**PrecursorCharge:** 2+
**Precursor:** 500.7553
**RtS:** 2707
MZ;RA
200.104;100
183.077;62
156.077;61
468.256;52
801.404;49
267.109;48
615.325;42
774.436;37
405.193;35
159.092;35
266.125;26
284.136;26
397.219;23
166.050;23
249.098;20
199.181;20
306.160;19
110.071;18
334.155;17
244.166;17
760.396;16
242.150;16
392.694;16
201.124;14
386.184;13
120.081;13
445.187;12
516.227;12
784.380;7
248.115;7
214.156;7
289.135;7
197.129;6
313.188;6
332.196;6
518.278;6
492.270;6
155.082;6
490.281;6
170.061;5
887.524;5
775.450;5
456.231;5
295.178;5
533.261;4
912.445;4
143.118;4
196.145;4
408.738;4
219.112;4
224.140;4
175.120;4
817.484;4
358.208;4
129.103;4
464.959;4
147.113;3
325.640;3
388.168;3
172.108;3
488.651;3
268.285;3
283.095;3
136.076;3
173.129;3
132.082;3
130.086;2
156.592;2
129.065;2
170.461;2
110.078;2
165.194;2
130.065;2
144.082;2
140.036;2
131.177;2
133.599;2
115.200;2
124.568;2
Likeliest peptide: AQWFAIQH
Chance of being right: 99%
Modified residues: none
Source protein: Eosinophil cationic protein (RNASE3, P12724)
Residues: 35-42
Organism: Homo sapiens
Precursor neutral mass: 999.496 Da
Residues whose order the peaks leave open: A1-Q2
Identified fragments: 110.071 is imm(H), 120.081 is imm(F), 156.077 is y1, 159.092 is imm(W), 172.108 is a2, 183.077 is b2-NH3, 200.104 is b2, 214.156 is internal-IQ-CO, 219.112 is internal-FA, 242.150 is internal-IQ, 266.125 is y2-H2O, 267.109 is y2-NH3, 284.136 is y2, 306.160 is internal-WF-CO, 313.188 is internal-AIQ, 332.196 is internal-FAI, 334.155 is internal-WF, 386.184 is b3, 392.694 is y6-NH3^2, 397.219 is y3, 405.193 is internal-WFA, 468.256 is y4, 516.227 is b4-NH3, 518.278 is internal-WFAI, 615.325 is y5, 784.380 is y6-NH3, 801.404 is y6, 912.445 is y7-NH3

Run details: Sample source (organism): Homo sapiens. Fragmentation was carried out by HCD.